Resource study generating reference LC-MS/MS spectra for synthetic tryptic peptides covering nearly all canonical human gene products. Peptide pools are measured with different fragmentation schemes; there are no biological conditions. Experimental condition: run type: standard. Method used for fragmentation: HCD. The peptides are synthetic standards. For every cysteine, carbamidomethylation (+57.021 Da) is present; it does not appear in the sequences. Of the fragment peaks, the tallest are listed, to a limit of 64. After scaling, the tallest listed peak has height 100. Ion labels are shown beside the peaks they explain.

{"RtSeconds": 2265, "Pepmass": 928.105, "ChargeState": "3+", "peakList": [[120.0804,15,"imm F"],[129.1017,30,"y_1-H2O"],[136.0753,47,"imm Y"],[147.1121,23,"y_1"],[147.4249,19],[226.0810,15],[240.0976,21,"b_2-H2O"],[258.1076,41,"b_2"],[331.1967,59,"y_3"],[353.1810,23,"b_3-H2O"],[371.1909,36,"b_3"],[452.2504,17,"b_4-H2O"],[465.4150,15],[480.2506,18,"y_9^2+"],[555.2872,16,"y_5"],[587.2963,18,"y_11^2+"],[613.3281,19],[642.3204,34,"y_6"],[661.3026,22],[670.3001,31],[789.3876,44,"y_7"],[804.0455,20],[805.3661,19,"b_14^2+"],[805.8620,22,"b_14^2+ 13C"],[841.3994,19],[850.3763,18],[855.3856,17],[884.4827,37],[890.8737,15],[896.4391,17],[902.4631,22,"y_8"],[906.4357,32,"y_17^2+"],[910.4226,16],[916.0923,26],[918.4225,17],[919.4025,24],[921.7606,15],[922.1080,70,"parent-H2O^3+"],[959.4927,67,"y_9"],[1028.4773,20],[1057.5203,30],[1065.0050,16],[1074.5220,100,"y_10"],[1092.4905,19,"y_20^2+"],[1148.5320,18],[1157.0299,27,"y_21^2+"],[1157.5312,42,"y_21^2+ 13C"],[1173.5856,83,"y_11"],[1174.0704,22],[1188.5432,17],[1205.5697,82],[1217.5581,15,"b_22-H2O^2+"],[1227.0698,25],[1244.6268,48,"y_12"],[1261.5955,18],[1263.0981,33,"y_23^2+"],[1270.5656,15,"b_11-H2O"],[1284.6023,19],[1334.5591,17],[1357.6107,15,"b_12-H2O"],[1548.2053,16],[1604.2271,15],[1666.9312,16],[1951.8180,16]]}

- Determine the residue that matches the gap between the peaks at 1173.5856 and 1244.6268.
  The residue mass of alanine (A) is 71.0371, which matches the gap of 71.0412.

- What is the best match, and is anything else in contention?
  #1 EQLVEEKDSETSYAVDGLFSSHPSK	confident